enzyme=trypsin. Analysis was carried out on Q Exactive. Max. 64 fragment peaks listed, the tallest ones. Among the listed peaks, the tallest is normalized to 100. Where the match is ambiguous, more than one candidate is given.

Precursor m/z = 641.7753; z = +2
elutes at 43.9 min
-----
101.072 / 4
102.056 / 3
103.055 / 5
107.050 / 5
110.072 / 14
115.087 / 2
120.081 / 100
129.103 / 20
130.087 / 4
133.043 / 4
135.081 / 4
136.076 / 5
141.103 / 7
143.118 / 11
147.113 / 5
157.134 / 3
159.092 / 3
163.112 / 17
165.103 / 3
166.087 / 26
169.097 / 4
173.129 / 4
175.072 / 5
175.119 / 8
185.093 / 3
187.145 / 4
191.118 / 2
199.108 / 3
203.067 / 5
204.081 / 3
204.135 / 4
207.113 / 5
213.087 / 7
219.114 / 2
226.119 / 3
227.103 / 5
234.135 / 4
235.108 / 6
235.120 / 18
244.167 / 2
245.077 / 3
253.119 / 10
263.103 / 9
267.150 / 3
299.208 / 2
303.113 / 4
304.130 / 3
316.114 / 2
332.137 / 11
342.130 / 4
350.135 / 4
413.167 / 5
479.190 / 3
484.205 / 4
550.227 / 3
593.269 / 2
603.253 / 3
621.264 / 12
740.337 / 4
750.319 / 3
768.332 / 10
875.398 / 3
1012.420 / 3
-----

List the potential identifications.
HPDEAAFFDSF
Confidence in the match: 0.99

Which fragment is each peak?
mz,ion
166.087,y1
253.119,y2
235.120,b2
479.190,b4
550.227,b5
621.264,b6
768.332,b7
235.108,y2-H2O
350.135,y3-H2O
332.137,b3-H2O
603.253,b6-H2O
750.319,b7-H2O
1012.420,b9-H2O
593.269,a6
740.337,a7
175.072,int. DS-CO
185.093,int. PD-CO
191.118,int. AF-CO
203.067,int. DS
213.087,int. PD
219.114,int. AF
245.077,int. DE
263.103,int. FD
316.114,int. DEA
342.130,int. PDE
413.167,int. PDEA
484.205,int. PDEAA
102.056,imm E
110.072,imm H
120.081,imm F

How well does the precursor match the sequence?
Error +4.5 ppm vs. calculated m/z 641.7724.

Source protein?
Fibrinogen A-alpha chain (O97641), residues 409 to 419 (not unique: other genes encoding it, 2).

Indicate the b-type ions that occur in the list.
b2, b4, b5, b6 and b7.